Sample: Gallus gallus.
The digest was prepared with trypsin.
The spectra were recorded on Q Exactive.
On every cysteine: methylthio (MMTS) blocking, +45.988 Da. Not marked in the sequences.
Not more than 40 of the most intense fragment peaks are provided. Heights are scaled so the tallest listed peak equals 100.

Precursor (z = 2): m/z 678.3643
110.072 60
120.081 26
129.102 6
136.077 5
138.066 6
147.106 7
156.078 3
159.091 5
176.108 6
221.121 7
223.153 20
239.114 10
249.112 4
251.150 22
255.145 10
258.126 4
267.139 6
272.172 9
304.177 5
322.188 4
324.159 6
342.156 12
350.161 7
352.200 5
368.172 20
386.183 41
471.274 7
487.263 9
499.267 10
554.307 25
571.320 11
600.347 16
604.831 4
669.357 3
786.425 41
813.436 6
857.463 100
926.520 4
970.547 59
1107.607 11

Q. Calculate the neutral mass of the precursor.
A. 1354.714 Da, obtained as 2 × (m/z − 1.00728).

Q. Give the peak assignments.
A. {"272.172": "y2 +PR", "487.263": "y4 +NT", "600.347": "y5 +I", "786.425": "y6 +W", "857.463": "y7 +A", "970.547": "y8 +L", "1107.607": "y9 +H", "554.307": "y9++", "604.831": "y10++ +T", "386.183": "b3 +FTH", "499.267": "b4 +L", "255.145": "y2-NH3", "368.172": "b3-H2O", "471.274": "a4", "669.357": "precursor-H2O++", "239.114": "int TH", "251.150": "int HL", "258.126": "int AW", "322.188": "int HLA", "352.200": "int THL", "110.072": "imm. H", "120.081": "imm. F", "159.091": "imm. W"}

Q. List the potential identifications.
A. FTHLAWINTPR
Assignment confidence: 99%

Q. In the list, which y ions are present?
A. y2, y4, y5, y6, y7, y8, y9 and y10.

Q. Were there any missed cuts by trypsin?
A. None.

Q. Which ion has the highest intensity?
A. The ion y7 gives the peak at m/z 857.463; it corresponds to the last 7 residues (AWINTPR), charge 1+.